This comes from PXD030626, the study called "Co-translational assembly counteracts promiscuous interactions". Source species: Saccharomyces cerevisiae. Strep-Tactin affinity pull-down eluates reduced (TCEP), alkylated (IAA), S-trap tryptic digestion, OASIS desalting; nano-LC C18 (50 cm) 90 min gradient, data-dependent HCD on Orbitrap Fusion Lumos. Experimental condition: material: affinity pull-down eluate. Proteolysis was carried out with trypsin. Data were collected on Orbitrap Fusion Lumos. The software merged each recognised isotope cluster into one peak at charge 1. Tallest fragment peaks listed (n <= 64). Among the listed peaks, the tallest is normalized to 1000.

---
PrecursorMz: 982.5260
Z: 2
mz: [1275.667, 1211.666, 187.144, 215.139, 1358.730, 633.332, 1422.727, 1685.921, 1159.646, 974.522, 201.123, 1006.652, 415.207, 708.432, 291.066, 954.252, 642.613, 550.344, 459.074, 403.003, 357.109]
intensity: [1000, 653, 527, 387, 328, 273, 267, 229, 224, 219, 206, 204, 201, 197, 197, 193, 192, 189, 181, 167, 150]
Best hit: TILDVFPGFLLDEPM(ox)LK
How sure: fairly high, 90%
Error: -0.1 ppm
Explained intensity: 63%
Bond coverage: 5 of 16
Order taken from the database: T1-I2, L3-V5, P7-F9, L10-D12, E13-K17
Assigned peaks: 187.144 a2, 215.139 b2, 633.332 y5, 974.522 y8, 1211.666 y11-CH4SO, 1275.667 y11, 1358.730 y12-CH4SO, 1422.727 y12, 1685.921 y15-CH4SO